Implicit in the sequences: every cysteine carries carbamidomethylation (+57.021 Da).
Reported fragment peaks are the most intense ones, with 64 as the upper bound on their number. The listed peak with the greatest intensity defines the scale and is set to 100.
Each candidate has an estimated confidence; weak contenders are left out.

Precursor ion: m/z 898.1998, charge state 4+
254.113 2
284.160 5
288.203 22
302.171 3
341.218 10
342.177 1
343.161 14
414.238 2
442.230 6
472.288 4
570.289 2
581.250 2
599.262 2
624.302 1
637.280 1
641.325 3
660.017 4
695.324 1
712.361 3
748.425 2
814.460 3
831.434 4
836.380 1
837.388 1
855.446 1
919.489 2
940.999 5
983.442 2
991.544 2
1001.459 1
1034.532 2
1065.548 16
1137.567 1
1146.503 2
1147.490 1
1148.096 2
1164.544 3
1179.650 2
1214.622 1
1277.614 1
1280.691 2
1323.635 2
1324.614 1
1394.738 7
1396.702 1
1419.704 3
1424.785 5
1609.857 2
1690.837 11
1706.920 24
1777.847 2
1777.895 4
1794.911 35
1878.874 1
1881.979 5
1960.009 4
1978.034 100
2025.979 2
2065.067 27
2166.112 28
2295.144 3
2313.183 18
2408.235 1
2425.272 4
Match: DINVQAASDSYIFTSPSSPNAPALTIDRPTGDIR, probability 0.99
PTMs: none; Precursor error: +0.1 ppm; Share of listed intensity explained: 65%; Bonds covered: 16 of 33; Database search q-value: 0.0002; Species: Sordaria macrospora; Observed mass: 3588.770 Da
Ion assignments:
288.203: y2
342.177: internal NVQ
343.161: b3
442.230: b4
570.289: b5
624.302: b6-17
641.325: b6
660.017: y19(3+)
712.361: b7
814.460: y7
940.999: y18(2+)
983.442: b10-18
1001.459: b10
1146.503: b11-18
1147.490: b11-17
1148.096: y22-18(2+)
1424.785: y13
1609.857: y15
1706.920: y16
1960.009: y19-18
1978.034: y19
2065.067: y20
2166.112: y21
2313.183: y22

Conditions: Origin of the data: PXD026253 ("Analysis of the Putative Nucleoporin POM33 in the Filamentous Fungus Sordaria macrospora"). In terms of species, the sample is from Sordaria macrospora. The study asks which proteins interact with the putative nucleoporin POM33 in Sordaria macrospora, and whether it anchors the STRIPAK complex. TagRFP-T pulldowns from a POM33-TagRFP-T complemented deletion strain were compared with a free TagRFP-T control strain, with three biological replicates in two independent experiments, followed by label-free quantification. The sample: material: mycelium; medium: biomalt maize medium (BMM), liquid; time: 3 days growth; extract: anti-TagRFP-T pulldown, in-gel tryptic digest. Peptides were generated by digestion with trypsin. Source instrument: Q Exactive HF. Fragment peaks have been charge-reduced to 1+ wherever their charge could be determined.